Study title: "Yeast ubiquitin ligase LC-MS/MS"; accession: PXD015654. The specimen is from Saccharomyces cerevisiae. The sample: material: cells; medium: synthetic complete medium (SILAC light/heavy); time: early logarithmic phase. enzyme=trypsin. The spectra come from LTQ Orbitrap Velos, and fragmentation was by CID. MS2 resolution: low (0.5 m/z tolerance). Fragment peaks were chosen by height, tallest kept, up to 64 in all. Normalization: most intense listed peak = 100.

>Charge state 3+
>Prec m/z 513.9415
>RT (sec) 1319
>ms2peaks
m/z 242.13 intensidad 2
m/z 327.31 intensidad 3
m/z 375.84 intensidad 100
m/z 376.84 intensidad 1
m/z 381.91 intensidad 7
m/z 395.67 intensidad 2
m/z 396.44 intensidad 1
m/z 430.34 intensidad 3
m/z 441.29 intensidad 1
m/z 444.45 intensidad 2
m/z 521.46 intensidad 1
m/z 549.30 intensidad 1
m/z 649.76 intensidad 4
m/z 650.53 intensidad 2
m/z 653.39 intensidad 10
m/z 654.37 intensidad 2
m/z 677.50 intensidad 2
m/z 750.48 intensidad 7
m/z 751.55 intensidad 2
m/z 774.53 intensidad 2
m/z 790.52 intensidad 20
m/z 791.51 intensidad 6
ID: WFFRLHYLTEK (confidence 90%)
Mods: none | Calculated mass: 1538.8034 Da | Matched intensity: 84% | Bonds covered: 2 of 10 | Order not shown by the fragments: W1-L5, Y7-K11
Peak labels:
y5	653.39
y5(2+)	327.31
y6	790.52
b5	750.48
b5(2+)	375.84
b6(2+)	444.45
y5+i	654.37
b5+i	751.55
y6+i	791.51